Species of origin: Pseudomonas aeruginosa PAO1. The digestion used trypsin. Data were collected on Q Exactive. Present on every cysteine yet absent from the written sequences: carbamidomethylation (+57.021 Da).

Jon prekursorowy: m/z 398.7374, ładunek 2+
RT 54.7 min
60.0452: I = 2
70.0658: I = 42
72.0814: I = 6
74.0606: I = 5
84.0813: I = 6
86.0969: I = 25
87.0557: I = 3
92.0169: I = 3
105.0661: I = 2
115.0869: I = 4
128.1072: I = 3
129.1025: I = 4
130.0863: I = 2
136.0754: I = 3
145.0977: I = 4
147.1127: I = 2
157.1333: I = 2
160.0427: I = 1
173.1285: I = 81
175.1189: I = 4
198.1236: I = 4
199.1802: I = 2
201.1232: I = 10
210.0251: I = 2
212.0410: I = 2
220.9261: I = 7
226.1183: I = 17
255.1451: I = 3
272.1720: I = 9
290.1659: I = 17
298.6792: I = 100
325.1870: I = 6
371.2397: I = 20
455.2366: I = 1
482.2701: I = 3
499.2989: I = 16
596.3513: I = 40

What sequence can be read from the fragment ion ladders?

Precursor m/z 398.7374, charge 2+, neutral mass 795.460 Da.

y ladder, read from the C-terminal end, beginning with water plus a proton (19.018):
y1 175.1189: +156.1011 = R
y2 272.1720: +97.0531 = P
y3 371.2397: +99.0677 = V
y4 499.2989: +128.0592 = Q
y5 596.3513: +97.0524 = P
Between the last y ion and the whole peptide (MH+): 200.12 = possibly L/I + S, or T + V

What the steps support is <gap 200.12>PQVPR; they leave the rest open.

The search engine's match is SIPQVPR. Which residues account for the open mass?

200.12 Da is SI, whose residues add up to 200.116.
Its calculated mass is 795.460 Da, and the precursor gives 795.460.

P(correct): 99%
What each peak is:
60.0452,a1
70.0658,imm P
72.0814,imm V
86.0969,imm L/I
173.1285,a2
175.1189,y1
198.1236,internal-PQ-28
201.1232,b2
226.1183,internal-PQ
255.1451,y2-17
272.1720,y2
290.1659,y5-17^2
298.6792,y5^2
325.1870,internal-PQV
371.2397,y3
482.2701,y4-17
499.2989,y4
596.3513,y5